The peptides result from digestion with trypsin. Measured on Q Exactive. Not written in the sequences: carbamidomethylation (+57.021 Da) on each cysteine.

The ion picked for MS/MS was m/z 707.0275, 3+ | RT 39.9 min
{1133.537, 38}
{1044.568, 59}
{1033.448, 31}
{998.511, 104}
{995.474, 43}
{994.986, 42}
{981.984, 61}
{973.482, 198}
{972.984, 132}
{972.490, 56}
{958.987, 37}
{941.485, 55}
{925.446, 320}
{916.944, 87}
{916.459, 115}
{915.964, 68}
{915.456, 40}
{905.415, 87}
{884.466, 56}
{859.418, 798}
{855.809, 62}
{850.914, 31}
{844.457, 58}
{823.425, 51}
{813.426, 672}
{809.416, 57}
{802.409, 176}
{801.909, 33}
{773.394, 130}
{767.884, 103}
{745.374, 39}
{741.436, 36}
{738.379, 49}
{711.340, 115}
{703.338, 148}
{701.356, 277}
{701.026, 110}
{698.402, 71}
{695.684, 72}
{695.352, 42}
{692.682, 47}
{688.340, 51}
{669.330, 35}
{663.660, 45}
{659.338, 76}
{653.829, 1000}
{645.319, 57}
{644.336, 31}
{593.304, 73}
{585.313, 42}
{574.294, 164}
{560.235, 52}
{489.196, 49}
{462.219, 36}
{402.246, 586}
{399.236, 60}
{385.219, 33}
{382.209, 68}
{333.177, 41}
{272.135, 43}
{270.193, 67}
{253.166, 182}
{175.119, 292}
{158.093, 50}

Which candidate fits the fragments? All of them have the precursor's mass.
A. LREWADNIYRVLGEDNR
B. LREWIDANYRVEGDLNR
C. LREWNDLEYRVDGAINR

Answer: B

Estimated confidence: high
Peak identities: 653.83 -> y11^2, 859.42 -> b14^2, 813.43 -> b6, 402.25 -> y3, 925.45 -> y15^2, 175.12 -> y1, 701.36 -> parent-NH3^3, 973.48 -> b16^2+i, 253.17 -> b2-NH3, 802.41 -> y7, 574.29 -> y5, 703.34 -> y6, 972.98 -> b16^2, 773.39 -> b12^2, 711.34 -> y12^2, 916.46 -> b15^2+i, 701.03 -> parent-H2O^3, 998.51 -> b8, 767.88 -> y13^2, 659.34 -> b10^2, 698.40 -> b5, 382.21 -> b3-NH3, 915.96 -> b15^2, 270.19 -> b2, 399.24 -> b3, 645.32 -> y11-NH3^2, 884.47 -> b7, 941.49 -> y8-NH3, 158.09 -> y1-NH3, 272.14 -> y2-NH3, 585.31 -> b4, 994.99 -> y16-NH3^2, 669.33 -> y16^3, 801.91 -> b13^2, 385.22 -> y3-NH3, 850.91 -> b14-NH3^2